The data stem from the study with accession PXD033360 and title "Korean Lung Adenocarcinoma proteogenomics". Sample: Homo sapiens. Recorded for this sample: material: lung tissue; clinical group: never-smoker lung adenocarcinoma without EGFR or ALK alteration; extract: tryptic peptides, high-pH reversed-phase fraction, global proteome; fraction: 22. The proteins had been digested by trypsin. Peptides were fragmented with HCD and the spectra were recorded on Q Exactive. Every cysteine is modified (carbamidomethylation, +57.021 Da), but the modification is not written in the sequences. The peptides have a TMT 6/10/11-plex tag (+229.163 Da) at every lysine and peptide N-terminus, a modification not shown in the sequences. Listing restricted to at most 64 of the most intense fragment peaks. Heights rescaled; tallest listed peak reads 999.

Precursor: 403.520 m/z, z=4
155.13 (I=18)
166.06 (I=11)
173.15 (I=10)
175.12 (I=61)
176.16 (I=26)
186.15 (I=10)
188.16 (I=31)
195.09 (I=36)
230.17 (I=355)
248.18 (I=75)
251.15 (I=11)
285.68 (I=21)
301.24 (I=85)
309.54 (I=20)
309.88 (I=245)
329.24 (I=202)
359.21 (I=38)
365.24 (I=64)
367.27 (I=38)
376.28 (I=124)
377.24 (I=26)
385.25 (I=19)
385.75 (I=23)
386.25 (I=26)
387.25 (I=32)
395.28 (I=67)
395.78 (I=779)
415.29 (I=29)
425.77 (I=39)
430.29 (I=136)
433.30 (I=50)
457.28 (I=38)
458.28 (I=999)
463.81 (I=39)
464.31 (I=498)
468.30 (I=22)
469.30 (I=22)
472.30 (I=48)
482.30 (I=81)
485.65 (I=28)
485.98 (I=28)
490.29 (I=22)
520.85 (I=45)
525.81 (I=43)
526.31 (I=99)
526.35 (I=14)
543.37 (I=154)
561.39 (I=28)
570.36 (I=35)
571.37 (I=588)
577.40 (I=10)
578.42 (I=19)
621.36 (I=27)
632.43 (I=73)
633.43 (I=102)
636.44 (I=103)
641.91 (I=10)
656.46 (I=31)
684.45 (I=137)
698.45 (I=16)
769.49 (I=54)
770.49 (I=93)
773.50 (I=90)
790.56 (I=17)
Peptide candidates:
1. VELIHGKK (0.99)
Modifications: only the fixed ones; Monoisotopic mass: 1610.0488 Da; Share of listed intensity explained: 72%; Bonds covered: 7 of 7; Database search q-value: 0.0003; Neutral mass: 1610.051 Da; Order not fixed by the main ion series: none
Fragment annotation: 376.28 -> y1, 367.27 -> y2²⁺, 790.56 -> y3, 395.78 -> y3²⁺, 464.31 -> y4²⁺, 309.88 -> y4³⁺, 520.85 -> y5²⁺, 577.40 -> y6²⁺, 641.91 -> y7²⁺, 329.24 -> b1, 458.28 -> b2, 571.37 -> b3, 684.45 -> b4, 301.24 -> a1, 430.29 -> a2, 543.37 -> a3, 656.46 -> a4, 195.09 -> internal HG, 251.15 -> internal IH, 415.29 -> internal GK, 230.17 -> cleaved tag